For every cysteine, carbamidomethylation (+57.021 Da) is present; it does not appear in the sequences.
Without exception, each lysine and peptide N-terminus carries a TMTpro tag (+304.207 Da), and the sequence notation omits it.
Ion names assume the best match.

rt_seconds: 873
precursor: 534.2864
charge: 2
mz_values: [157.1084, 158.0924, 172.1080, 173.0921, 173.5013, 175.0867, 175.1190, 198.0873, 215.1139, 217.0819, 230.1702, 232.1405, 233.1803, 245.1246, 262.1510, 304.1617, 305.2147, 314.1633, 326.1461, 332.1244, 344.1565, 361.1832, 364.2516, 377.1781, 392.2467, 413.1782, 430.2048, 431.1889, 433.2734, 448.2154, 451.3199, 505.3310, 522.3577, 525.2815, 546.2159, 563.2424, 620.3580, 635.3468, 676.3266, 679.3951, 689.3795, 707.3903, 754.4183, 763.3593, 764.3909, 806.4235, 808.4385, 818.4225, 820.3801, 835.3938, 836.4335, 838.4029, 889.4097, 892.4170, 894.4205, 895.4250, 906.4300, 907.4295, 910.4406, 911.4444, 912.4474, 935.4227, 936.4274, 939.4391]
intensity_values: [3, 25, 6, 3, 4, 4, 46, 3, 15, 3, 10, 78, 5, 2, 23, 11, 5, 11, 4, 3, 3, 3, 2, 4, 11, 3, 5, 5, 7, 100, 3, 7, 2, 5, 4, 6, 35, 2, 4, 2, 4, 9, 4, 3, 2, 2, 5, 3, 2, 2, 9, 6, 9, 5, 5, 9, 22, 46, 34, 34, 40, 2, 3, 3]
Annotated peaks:
- y1-H2O, 157.1084
- y1-NH3, 158.0924
- y1, 175.1190
- y2-NH3, 215.1139
- int SE, 217.0819
- y2, 232.1405
- tag ion, 305.2147
- y3-NH3, 344.1565
- y3, 361.1832
- a1, 364.2516
- b1, 392.2467
- y4-H2O, 430.2048
- y4-NH3, 431.1889
- y4, 448.2154
- b2, 505.3310
- prec-H2O 2+, 525.2815
- y5-NH3, 546.2159
- y5, 563.2424
- b3, 620.3580
- y6, 676.3266
- a4, 679.3951
- b4-H2O, 689.3795
- b4, 707.3903
- a5, 808.4385
- b5-H2O, 818.4225
- b5, 836.4335
ID: SLDSEGR [50%] or SIDSEGR [50%]
The sequence fits with Ile and with Leu.
Neutral mass: 1066.558 Da

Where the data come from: The sample under study is from Rattus norvegicus. Experimental condition: material: whole brain. For digestion, trypsin was used. Instrument: Orbitrap Fusion; fragmentation: HCD.